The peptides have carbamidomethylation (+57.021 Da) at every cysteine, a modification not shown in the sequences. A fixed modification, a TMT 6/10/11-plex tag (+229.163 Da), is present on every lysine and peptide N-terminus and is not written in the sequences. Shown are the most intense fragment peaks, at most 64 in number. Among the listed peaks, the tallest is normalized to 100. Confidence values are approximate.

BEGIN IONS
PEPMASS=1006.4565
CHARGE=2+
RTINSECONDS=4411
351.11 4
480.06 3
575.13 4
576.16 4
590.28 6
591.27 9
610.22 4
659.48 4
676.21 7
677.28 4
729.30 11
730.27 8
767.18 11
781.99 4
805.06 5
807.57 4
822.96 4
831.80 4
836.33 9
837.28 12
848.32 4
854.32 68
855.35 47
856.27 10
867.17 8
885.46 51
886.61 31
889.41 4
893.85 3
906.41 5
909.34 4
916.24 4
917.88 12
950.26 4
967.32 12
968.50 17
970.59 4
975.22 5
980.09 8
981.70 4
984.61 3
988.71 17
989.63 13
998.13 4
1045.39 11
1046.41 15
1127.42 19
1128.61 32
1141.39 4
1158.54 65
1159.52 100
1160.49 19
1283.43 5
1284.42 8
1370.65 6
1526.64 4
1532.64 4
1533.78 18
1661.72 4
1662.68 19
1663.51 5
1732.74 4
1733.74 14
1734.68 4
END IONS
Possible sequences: {"EQGGQGVCLPNYEATC": "good, 90%"}
Chemical formula: C80[13C]4H131N22[15N]O30S2
Theoretical neutral mass: 2010.8978 Da
Precursor error: +0.3 ppm
Intensity explained: 44%
Bonds covered: 7 of 15
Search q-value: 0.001
Protein: IgGFc-binding protein (FCGBP, Q9Y6R7)
Protein's organism: Homo sapiens
Peptide ends: one end was not made by the enzyme
Ions assigned:
351.11	y3
480.06	y4
854.32	y7
967.32	y8
1127.42	y9
1283.43	y11
729.30	b5
885.46	b7
1045.39	b8
1158.54	b9
1532.64	b12
1661.72	b13
1732.74	b14
836.33	y7-H2O
837.28	y7-NH3
855.35	y7 isotope
886.61	b7 isotope

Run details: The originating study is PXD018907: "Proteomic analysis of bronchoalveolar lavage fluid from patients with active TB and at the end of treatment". Sample: Homo sapiens. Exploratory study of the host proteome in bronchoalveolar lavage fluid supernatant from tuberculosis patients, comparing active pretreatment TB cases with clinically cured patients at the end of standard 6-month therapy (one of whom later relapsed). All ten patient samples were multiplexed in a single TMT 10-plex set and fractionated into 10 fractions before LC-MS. Recorded for this sample: material: bronchoalveolar lavage fluid supernatant; mixed groups: active TB pretreatment and end of treatment in one TMT set; extract: albumin and IgG depleted, C18 StageTip fractionated peptides; fraction: fraction 2. Digest: trypsin. The instrument was Orbitrap Fusion Lumos, and the fragmentation method was CID. MS2 resolution: low (0.5 m/z tolerance).